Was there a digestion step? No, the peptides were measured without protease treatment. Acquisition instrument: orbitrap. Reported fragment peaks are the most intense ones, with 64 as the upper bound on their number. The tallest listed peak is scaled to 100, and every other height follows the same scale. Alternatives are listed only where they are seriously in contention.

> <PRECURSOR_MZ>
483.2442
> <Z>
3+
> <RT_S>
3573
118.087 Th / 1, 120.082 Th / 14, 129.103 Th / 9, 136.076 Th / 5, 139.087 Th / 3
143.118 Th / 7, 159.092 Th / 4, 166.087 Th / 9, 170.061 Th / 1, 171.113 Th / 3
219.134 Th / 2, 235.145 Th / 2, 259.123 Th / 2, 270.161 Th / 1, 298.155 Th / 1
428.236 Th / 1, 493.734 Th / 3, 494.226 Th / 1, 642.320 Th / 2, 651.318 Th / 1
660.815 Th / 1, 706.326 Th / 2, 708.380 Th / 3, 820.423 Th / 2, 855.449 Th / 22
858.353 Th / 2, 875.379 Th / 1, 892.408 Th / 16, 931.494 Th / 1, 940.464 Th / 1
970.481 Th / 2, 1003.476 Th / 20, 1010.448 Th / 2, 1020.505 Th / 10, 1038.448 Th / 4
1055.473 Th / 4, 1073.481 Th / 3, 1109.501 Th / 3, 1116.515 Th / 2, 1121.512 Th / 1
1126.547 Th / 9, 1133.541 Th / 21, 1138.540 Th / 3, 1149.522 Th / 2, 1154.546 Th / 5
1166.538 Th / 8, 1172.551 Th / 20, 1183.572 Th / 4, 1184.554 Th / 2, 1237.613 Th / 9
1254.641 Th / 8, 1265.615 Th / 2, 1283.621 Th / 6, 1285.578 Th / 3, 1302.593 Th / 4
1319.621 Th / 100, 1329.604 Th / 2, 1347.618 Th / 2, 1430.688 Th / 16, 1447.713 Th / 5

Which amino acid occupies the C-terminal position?
The residue is phenylalanine (F).

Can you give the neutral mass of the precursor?
1446.711 Da, where the mass equals 3 times (m/z − 1.00728).

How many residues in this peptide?
It contains 10 residues.

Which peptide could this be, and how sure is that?
KWYDRRDYVF
Assignment confidence: 99%
Other candidates: none close

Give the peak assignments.
y(1) 166.087, y(6) 855.449, y(7) 970.481, y(8) 1133.541, y(9) 1319.621, b(7) 1020.505, b(8) 1183.572, y(8)-NH3 1116.515, y(9)-NH3 1302.593, b(2)-NH3 298.155, b(7)-NH3 1003.476, b(8)-NH3 1166.538, b(9)-NH3 1265.615, precursor 1447.713, DRR internal 428.236, imm F 120.082, imm Y 136.076, imm W 159.092

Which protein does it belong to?
Prostaglandin E synthase 3 (PTGES3, Q15185), residues 7 to 16.